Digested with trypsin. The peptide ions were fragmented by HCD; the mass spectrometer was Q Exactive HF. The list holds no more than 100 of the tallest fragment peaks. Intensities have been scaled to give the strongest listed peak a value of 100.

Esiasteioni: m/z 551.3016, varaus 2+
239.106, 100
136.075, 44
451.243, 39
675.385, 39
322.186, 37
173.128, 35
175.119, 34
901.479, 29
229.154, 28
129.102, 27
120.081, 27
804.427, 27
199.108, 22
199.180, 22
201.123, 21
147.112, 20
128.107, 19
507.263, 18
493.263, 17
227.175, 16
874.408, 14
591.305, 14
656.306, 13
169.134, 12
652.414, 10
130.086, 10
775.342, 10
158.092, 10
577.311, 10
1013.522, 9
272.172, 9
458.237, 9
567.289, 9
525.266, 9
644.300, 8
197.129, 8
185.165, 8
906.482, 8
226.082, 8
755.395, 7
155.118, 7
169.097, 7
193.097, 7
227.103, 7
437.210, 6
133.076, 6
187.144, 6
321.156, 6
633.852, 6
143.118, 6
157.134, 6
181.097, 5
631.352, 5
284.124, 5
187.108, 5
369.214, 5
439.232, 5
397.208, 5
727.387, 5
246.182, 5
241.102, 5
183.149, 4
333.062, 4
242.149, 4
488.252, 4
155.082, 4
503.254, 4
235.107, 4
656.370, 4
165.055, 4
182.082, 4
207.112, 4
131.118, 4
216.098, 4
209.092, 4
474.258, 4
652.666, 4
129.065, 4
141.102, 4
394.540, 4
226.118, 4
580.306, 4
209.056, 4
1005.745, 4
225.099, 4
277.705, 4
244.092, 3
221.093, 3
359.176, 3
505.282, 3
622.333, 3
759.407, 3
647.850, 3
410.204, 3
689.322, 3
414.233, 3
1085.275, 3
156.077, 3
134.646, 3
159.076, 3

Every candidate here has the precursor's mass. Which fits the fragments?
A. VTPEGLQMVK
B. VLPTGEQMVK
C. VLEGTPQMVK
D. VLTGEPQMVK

Candidate A. Counting the matched b and y ions gives 8 for A, 3 for B, 3 for C and 3 for D.

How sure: high, 99%
Identified fragments: 129.102 = y1-H2O; 130.086 = y1-NH3; 147.112 = y1; 173.128 = a2; 201.123 = b2; 229.154 = y2-NH3; 246.182 = y2; 284.124 = internal PEG; 359.176 = internal QMV; 397.208 = internal PEGL; 451.243 = y8++; 488.252 = y4-NH3; 505.282 = y4; 525.266 = internal PEGLQ; 656.306 = internal PEGLQM; 675.385 = y6; 804.427 = y7; 901.479 = y8